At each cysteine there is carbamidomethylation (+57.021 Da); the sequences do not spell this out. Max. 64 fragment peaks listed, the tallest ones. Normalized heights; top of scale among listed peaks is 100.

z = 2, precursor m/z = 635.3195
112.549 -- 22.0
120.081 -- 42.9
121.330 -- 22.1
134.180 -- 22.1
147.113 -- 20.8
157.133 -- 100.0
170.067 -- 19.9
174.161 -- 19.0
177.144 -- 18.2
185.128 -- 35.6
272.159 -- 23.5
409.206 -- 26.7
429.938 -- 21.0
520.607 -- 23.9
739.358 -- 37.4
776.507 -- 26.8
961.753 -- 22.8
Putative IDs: {"ALSSTASTAAFDK": "probable, 90%"}
Mods: none
Monoisotopic mass: 1268.6248 Da
Error: -0.3 ppm
Explained intensity: 57%
Residues the ladder does not order: A1-L2, S4-A6, S7-A10, F11-D12
Fragment assignments: 120.081 (Imm-F), 147.113 (y1), 157.133 (a2), 185.128 (b2), 272.159 (b3), 409.206 (y3), 739.358 (y7)

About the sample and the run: The biological material was derived from Sparus aurata. Sample details: material: liver; trial: net handling; time: 45 days. Cleaved with trypsin. Recorded on Q Exactive.